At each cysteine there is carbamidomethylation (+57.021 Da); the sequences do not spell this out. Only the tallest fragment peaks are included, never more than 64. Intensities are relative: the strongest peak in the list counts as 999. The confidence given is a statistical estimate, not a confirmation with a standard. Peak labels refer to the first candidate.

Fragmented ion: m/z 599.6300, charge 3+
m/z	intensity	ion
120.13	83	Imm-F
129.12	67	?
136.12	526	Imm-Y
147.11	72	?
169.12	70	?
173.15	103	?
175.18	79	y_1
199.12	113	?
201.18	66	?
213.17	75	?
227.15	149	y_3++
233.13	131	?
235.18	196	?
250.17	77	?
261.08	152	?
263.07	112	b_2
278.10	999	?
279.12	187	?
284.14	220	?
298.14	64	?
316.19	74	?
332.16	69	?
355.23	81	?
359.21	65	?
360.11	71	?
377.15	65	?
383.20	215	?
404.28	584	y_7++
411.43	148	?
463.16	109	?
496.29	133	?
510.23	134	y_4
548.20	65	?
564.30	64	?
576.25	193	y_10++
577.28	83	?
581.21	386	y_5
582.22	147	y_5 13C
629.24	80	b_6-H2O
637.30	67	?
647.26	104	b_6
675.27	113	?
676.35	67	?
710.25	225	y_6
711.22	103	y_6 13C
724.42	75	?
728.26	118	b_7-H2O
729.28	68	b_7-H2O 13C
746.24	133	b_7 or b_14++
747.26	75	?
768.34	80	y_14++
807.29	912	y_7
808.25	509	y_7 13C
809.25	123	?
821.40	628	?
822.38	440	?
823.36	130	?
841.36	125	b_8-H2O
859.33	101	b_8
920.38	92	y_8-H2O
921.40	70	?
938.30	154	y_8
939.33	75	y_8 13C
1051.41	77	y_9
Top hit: VYTPGEVLMPEAGFMR, confident
Mods: none
Elemental formula: C81H125N19O23S2
Bond coverage: 10 of 15
Neutral mass: 1795.868 Da
Order taken from the database: V1-Y2, T3-E6, F14-M15

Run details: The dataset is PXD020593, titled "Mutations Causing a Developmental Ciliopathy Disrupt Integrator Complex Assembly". The study's record names Drosophila melanogaster and Homo sapiens. The sample: strain: S2. For digestion, trypsin was used. MS instrument: Orbitrap Fusion. Fragment masses are of low resolution, good to about 0.5 m/z.